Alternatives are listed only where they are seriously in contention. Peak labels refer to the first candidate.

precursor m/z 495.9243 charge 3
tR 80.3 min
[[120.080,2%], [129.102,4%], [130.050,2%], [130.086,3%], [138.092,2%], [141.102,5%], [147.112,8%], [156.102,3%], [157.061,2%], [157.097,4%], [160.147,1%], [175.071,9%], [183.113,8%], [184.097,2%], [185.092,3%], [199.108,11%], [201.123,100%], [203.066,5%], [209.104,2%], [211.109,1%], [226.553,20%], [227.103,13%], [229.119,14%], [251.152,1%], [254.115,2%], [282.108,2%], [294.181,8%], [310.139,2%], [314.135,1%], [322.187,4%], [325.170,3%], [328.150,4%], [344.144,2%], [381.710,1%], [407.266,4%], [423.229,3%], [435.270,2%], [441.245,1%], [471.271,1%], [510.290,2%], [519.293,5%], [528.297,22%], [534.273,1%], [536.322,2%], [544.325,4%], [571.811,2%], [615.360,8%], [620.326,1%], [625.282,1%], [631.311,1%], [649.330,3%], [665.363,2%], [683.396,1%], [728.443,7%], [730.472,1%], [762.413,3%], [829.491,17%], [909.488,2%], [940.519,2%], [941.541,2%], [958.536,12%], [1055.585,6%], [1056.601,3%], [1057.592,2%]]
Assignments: {"y1 +K": 147.11, "y2 +F": 294.18, "y3 +L": 407.27, "y4 +H": 544.33, "y5 +A": 615.36, "y6 +L": 728.44, "y7 +T": 829.49, "y8 +E": 958.54, "y9 +P": 1055.59, "y9++": 528.30, "y10++ +S": 571.81, "b2 +DL": 229.12, "b3 +D": 344.14, "y1-H2O": 129.10, "y1-NH3": 130.09, "y8-H2O": 940.52, "y9-H2O++": 519.29, "y11-H2O++": 620.33, "b2-H2O": 211.11, "a2": 201.12, "internal-SP-CO": 157.10, "internal-DS-CO": 175.07, "internal-SP": 185.09, "internal-PE-CO": 199.11, "internal-DS": 203.07, "internal-AH": 209.10, "internal-PE": 227.10, "internal-HL": 251.15, "internal-PET-H2O": 310.14, "internal-SPE": 314.14, "internal-LAH": 322.19, "internal-PET": 328.15, "internal-LAHL": 435.27, "internal-PETLAH": 649.33, "imm(F)": 120.08}
Peptide candidates:
1. DLDSPETLAHLFK: firm
Chemical formula: C67H104N16O22
Precursor mass error: -0.0 ppm
Explained intensity: 79%
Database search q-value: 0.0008
Source protein: Glyceraldehyde-3-phosphate dehydrogenase (gap, A0A172T344)
Observed mass: 1484.751 Da
Peptide ends: one end was not made by the enzyme
Order taken from the database: D1-L2

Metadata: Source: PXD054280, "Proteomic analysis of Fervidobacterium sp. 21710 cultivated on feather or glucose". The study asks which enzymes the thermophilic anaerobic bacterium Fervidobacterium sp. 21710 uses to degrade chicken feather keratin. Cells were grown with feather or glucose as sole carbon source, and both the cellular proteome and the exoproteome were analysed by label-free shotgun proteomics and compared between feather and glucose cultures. Recorded for this sample: organism: Fervidobacterium sp; strain: DSM 21710; genome: CP126500. Proteins were cut into peptides with trypsin. Instrument: Orbitrap Exploris 480.